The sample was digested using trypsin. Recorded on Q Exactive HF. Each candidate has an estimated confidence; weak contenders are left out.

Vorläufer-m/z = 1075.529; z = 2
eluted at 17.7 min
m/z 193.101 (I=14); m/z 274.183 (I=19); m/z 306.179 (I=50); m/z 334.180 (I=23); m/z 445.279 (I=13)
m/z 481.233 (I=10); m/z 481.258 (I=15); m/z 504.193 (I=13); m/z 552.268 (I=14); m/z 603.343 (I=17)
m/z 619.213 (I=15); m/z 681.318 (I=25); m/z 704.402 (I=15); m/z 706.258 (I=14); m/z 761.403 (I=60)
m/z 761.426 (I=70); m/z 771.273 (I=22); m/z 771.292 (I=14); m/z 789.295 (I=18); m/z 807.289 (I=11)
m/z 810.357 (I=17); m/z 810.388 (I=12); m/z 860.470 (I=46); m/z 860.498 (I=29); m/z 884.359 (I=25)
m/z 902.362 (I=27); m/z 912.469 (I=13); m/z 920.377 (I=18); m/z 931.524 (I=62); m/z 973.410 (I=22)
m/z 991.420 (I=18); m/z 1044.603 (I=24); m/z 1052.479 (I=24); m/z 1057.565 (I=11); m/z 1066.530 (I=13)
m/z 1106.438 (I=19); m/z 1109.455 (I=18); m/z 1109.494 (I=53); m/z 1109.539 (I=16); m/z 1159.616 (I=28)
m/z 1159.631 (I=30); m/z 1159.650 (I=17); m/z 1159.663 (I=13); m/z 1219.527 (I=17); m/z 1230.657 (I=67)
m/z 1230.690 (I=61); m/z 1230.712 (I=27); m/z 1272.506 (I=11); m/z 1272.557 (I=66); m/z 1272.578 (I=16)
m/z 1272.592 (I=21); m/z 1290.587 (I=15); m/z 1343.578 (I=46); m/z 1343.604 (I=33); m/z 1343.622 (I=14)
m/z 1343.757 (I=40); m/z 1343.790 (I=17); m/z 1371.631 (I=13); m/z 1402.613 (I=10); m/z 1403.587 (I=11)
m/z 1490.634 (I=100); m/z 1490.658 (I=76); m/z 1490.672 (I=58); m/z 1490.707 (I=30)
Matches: {"SGETEDSTIADLAVGTSAGQIK": "99%"}
Mods: none | Explained intensity: 39% | Bond coverage: 13 of 21 | Stretches of unproven order: S1-E5, S17-A18, G19-K22
Fragment annotation:
| m/z | ion |
|---|---|
| 445.279 | y4 |
| 603.343 | y6 |
| 704.402 | y7 |
| 761.426 | y8 |
| 860.470 | y9 |
| 931.524 | y10 |
| 1044.603 | y11 |
| 1159.631 | y12 |
| 1230.657 | y13 |
| 1343.757 | y14 |
| 504.193 | b5 |
| 619.213 | b6 |
| 706.258 | b7 |
| 807.289 | b8 |
| 920.377 | b9 |
| 991.420 | b10 |
| 1106.438 | b11 |
| 1219.527 | b12 |
| 1290.587 | b13 |
| 789.295 | b8-H2O |
| 902.362 | b9-H2O |
| 973.410 | b10-H2O |
| 1272.557 | b13-H2O |
| 1371.631 | b14-H2O |
| 1066.530 | parent-H2O^2+ |